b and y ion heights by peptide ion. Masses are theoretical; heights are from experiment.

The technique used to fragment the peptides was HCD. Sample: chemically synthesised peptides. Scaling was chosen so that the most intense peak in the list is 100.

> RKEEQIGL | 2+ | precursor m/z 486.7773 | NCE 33
671.347 / 100 <b5>
189.123 / 41 <y2>
784.431 / 27 <b6>
132.102 / 22 <y1>
543.289 / 22 <b4>
392.719 / 21 <b6++>
841.453 / 21 <b7>
336.177 / 16 <b5++>
421.230 / 10 <b7++>
302.207 / 8 <y3>
414.246 / 8 <b3>
272.148 / 3 <b4++>
285.203 / 3 <b2>

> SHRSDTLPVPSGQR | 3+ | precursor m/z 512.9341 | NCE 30
544.284 / 100 <y5>
797.390 / 36 <b7>
447.725 / 31 <b8++>
740.405 / 29 <y7>
272.646 / 25 <y5++>
399.199 / 18 <b7++>
684.306 / 13 <b6>
342.657 / 9 <b6++>
447.231 / 9 <y4>
993.511 / 7 <b9>
643.352 / 5 <y6>
583.258 / 4 <b5>
292.133 / 3 <b5++>
360.199 / 3 <y3>
370.706 / 3 <y7++>
497.259 / 3 <b9++>
175.119 / 2 <y1>
725.381 / 1 <y13++>

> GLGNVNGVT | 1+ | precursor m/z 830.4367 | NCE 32
441.246 / 100 <b5>
342.177 / 53 <b4>
711.378 / 28 <b8>
171.113 / 24 <b2>
612.310 / 23 <b7>
555.289 / 18 <b6>
228.134 / 13 <b3>
390.198 / 5 <y4>
489.267 / 4 <y5>
219.134 / 3 <y2>
660.331 / 3 <y7>
120.066 / 2 <y1>